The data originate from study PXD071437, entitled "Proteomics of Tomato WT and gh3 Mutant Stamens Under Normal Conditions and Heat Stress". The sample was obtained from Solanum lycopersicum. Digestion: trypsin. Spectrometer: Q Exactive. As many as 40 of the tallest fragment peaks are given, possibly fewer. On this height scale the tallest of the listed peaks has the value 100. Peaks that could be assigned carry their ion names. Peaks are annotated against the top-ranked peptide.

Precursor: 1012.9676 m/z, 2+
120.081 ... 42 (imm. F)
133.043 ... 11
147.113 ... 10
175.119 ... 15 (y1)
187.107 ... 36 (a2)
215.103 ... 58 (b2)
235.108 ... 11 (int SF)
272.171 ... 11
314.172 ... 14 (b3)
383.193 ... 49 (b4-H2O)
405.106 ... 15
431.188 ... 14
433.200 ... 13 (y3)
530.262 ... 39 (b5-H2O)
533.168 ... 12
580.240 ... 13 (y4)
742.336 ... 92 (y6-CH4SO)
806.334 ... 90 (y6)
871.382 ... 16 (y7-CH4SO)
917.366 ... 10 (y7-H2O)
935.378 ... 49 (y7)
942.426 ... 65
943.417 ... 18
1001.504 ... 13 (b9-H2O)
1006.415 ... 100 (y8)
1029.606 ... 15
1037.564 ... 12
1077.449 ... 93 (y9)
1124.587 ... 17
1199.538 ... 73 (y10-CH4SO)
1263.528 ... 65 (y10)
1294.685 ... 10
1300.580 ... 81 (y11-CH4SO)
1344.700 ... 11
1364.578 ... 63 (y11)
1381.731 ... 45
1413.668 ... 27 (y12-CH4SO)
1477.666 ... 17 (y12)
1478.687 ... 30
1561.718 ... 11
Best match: DVVSFLTWAAEPEM[Oxidation]EER [99%]
Mods: oxidation on M14
Chemical formula: C89H133N21O31S
Monoisotopic mass: 2023.9197 Da
Precursor mass error: +0.5 ppm
Explained intensity: 78%
Order taken from the database: D1-V2, S4-F5, P12-E13